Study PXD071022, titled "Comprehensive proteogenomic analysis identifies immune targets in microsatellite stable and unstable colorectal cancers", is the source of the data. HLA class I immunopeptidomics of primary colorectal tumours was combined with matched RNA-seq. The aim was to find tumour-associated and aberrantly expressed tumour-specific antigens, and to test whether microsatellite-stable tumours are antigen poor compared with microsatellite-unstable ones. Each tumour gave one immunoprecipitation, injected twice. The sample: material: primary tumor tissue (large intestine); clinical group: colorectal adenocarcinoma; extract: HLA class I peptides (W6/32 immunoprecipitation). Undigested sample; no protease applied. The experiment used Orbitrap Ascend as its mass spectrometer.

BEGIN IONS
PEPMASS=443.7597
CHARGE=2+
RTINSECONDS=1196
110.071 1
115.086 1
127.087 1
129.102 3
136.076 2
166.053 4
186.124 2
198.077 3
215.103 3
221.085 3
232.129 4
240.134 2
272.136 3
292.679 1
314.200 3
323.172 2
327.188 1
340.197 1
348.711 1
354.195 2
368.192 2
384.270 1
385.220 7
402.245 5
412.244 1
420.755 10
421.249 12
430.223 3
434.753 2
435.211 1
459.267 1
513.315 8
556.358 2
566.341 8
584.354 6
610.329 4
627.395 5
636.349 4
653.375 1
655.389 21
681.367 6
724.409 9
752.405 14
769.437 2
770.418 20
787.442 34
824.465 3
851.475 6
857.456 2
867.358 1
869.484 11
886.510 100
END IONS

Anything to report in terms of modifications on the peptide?
No.

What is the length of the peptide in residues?
8 amino acid residues.

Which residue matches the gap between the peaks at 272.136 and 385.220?
Gap 113.084: leucine or isoleucine (L/I), residue mass 113.084.

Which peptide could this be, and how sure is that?
RDIKAANV
ID confidence: almost certain

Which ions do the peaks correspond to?
886.510  parent
655.389  b6
752.405  b7-17
513.315  b4
566.341  b5-18
385.220  b3
584.354  b5
627.395  a6
232.129  y2
272.136  b2
215.103  y2-17
769.437  b7
556.358  a5
368.192  b3-17
434.753  parent-18^2+
292.679  b5^2+